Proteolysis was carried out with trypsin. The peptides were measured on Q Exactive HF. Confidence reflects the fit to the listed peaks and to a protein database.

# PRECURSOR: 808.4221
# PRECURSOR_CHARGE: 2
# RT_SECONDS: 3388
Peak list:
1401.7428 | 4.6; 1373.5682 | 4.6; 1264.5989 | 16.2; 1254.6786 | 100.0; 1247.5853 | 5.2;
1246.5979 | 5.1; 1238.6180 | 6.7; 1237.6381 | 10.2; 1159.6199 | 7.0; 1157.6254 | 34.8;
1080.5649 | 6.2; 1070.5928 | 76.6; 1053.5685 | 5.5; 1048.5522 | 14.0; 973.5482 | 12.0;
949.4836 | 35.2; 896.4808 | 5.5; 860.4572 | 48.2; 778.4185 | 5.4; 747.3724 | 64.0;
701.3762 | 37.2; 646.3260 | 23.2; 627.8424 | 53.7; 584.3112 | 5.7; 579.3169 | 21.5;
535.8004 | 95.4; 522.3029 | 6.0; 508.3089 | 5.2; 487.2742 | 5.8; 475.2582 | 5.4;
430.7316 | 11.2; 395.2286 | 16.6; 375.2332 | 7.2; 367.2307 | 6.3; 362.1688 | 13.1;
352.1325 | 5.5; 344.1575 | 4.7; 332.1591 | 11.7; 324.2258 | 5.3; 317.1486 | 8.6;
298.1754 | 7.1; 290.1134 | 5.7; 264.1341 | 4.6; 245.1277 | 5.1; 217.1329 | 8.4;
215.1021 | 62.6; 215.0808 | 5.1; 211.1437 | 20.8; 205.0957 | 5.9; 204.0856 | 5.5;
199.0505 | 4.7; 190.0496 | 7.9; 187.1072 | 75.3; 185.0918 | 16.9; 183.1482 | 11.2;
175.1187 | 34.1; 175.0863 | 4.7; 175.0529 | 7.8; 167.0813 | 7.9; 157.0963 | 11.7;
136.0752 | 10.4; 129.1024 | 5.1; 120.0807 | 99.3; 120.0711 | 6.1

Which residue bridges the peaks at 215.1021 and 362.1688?
They sit 147.0667 apart, and that matches phenylalanine (F) (residue mass 147.0684).

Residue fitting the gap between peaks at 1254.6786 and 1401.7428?
The interval measures 147.0642 and matches phenylalanine (F), residue mass 147.0684.

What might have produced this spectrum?
DVFPSPLITGNKGDR
Confidence: 99%

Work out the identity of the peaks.
120.0807: Imm-F
157.0963: int PS-CO
167.0813: int PS-H2O
175.1187: y1
183.1482: int PL-CO
185.0918: int PS
187.1072: a2
211.1437: int PL
215.1021: b2
217.1329: int FP-CO
245.1277: int FP
298.1754: int SPL
324.2258: int PLI
332.1591: int FPS
344.1575: b3-H2O
362.1688: b3
395.2286: int PSPL
430.7316: y8++
475.2582: y4
487.2742: y9++
508.3089: int PSPLI
535.8004: y10++
579.3169: y11++
627.8424: y12++
646.3260: y6
701.3762: y13++
747.3724: y7
860.4572: y8
973.5482: y9
1053.5685: y10-NH3
1070.5928: y10
1157.6254: y11
1254.6786: y12
1401.7428: y13

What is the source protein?
laccase (lac1, Q1W6B1), residues 50 to 64 (not unique: other genes encoding it, 3).